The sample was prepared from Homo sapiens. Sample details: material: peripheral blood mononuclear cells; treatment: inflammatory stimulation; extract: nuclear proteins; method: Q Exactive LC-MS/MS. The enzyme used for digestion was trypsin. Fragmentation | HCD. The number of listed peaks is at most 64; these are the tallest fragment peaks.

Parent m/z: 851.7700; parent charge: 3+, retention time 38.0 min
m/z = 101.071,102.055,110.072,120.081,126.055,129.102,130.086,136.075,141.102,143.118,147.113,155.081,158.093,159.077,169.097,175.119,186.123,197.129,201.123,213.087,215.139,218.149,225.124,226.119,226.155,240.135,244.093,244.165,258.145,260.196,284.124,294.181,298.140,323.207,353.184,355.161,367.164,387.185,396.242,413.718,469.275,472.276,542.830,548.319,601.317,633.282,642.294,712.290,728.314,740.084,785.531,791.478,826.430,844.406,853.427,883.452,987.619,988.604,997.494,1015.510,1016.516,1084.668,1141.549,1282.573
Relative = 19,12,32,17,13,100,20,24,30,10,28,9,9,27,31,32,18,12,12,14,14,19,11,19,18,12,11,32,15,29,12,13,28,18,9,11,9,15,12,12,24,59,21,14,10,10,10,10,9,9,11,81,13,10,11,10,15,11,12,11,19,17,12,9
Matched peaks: immonium Q at 101.071 | immonium E at 102.055 | immonium H at 110.072 | y1-H2O at 129.102 | y1-NH3 at 130.086 | immonium Y at 136.075 | y1 at 147.113 | a2 at 159.077 | y2-H2O at 226.155 | int(APA) at 240.135 | y2 at 244.165 | int(SVA) at 258.145 | b3 at 284.124 | int(PPV) at 294.181 | int(PAE) at 298.140 | int(PPK) at 323.207 | b4 at 355.161 | int(AESV) at 387.185 | y7 2+ at 396.242 | y4 at 469.275 | y10 2+ at 542.830 | int(PPKPQ) at 548.319 | y7 at 791.478
Proposed peptide: DAPAESVAYHAQNNPPVPPKPQPK with an M+1 precursor
Reliability: highly likely
Calculated mass: 2551.2819 Da
Intensity explained: 49%
Source protein: Activity-dependent neuroprotector homeobox protein (ADNP, Q9H2P0)
Species: Homo sapiens
Measured neutral mass: 2552.288 Da (M+1 peak)
Stretches of unproven order: D1-P3, E5-N14, P15-V17, P18-K20, P21-Q22